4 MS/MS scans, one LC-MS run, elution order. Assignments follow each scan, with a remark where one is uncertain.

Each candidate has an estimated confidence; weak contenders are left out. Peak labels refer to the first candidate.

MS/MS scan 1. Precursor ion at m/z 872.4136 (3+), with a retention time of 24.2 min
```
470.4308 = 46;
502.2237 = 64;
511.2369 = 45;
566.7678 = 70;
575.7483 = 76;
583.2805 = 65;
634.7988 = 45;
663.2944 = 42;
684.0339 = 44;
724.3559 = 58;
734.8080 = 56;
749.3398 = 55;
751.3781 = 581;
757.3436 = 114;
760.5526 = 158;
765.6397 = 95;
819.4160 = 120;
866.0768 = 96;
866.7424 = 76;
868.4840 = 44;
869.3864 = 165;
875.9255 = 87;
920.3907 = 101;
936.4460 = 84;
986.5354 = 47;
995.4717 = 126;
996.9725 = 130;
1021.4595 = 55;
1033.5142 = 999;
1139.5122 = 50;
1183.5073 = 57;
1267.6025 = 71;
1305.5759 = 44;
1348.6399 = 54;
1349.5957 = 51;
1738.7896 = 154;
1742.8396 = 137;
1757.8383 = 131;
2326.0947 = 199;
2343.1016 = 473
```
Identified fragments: 583.2805 = y4; 751.3781 = y6 +PA; 936.4460 = y8 +GQ; 1033.5142 = y9 +P; 1348.6399 = y12 +NSN; 724.3559 = y13++ +V; 2343.1016 = y21; 757.3436 = b7; 920.3907 = b8 +Y; 1021.4595 = b9 +T; 1267.6025 = b11 +FV; 2326.0947 = y21-NH3; 866.7424 = prec-NH3+++
Peptide: [Carbamidomethyl]-NTPGC[Carbamidomethyl]VAYTFVNSNPGQPAC[Carbamidomethyl]YLK (confidence 30%) / none of these (confidence 70%)
Neutral mass: 2614.219 Da

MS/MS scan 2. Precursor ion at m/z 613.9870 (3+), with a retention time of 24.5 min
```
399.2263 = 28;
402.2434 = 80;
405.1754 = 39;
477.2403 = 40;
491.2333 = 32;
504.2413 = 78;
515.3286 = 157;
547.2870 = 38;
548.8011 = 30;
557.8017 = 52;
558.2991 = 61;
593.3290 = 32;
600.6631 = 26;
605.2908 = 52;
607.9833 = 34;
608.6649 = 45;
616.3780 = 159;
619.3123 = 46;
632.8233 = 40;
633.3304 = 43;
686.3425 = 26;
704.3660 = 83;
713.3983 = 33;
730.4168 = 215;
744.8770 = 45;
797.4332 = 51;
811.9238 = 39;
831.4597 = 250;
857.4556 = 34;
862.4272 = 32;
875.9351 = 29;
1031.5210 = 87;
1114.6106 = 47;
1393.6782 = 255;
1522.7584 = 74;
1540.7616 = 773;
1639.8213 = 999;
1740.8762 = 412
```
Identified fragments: 402.2434 = y3 +QVR; 515.3286 = y4 +L; 616.3780 = y5 +T; 730.4168 = y6 +N; 831.4597 = y7 +T; 1114.6106 = y9 +PW; 557.8017 = y9++; 1393.6782 = y11 +E[Cation:Na]Q; 1540.7616 = y12 +F; 1639.8213 = y13 +V; 1740.8762 = y14 +T; 713.3983 = y6-NH3; 548.8011 = y9-H2O++; 1522.7584 = y12-H2O; 862.4272 = y14-NH3++; 607.9833 = prec-H2O+++; 558.2991 = y9++ isotope
Peptide: VTVFEQPWTNTLQVR and a sodium ion in place of a proton (+21.982 Da), position not fixed by the fragments (confidence 90%)
Neutral mass: 1838.939 Da

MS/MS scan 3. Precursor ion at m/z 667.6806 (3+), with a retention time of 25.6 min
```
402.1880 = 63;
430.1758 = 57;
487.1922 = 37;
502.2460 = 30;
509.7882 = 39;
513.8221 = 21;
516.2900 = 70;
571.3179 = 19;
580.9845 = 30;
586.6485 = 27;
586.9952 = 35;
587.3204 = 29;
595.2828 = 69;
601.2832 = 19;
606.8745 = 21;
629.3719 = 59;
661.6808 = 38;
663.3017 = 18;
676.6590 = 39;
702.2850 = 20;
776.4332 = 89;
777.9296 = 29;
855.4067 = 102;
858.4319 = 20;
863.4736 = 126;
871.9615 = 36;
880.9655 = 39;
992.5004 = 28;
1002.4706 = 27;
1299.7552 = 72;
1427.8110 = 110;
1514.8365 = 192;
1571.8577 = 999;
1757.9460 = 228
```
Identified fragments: 513.8221 = y8++; 1299.7552 = y11 +SAD; 1427.8110 = y12 +Q; 1514.8365 = y13 +S; 1571.8577 = y14 +G; 1757.9460 = y15 +W; 586.6485 = y15+++; 430.1758 = b4; 487.1922 = b5 +G; 702.2850 = b7 +SQ; 777.9296 = y14-NH3++; 661.6808 = prec-H2O+++
Peptide: N[Deamidated]GAWGSQSADQIIEVIRR (confidence 75%) / none of these (confidence 25%)
Neutral mass: 2000.020 Da

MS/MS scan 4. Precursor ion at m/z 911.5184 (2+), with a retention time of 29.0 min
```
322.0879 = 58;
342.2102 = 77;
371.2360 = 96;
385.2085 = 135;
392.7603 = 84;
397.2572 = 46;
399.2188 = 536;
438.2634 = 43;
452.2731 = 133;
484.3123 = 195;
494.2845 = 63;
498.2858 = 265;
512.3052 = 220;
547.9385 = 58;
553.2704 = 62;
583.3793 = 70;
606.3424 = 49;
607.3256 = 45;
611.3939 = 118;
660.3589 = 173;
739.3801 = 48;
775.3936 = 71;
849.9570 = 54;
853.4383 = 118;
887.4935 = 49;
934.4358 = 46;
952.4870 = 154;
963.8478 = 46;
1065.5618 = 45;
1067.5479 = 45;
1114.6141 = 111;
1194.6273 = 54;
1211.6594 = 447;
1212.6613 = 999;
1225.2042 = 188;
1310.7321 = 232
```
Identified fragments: 660.3589 = y6; 887.4935 = y8 +LN; 1114.6141 = y11 +AGV; 1211.6594 = y12 +P; 606.3424 = y12++; 1310.7321 = y13 +V; 399.2188 = b4; 512.3052 = b5 +I; 1194.6273 = y12-NH3; 484.3123 = a5
Peptide: GLLDIVPAGVLNGEDVIK (confidence 90%)
Elemental formula: C82H140N20O26
Share of listed intensity explained: 39%
Neutral mass: 1821.022 Da

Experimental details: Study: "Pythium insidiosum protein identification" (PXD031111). Sample: Pythium sp. PV So7. Cell-free culture filtrate from Sabouraud dextrose broth cultures (7 days), concentrated, separated by SDS-PAGE, gel lanes cut and in-gel trypsin digested; nano-LC C18 (45 min gradient), micrOTOF-Q II data-dependent MS/MS; Mascot search against the Pi-S genome. Recorded for this sample: strain: Pi-S; material: cell-free culture filtrate; medium: Sabouraud dextrose broth; time: 7 days; treatment: 25 °C (ambient temperature). The protease used was trypsin. The instrument in this experiment was Bruker Daltonics micrOTOF series.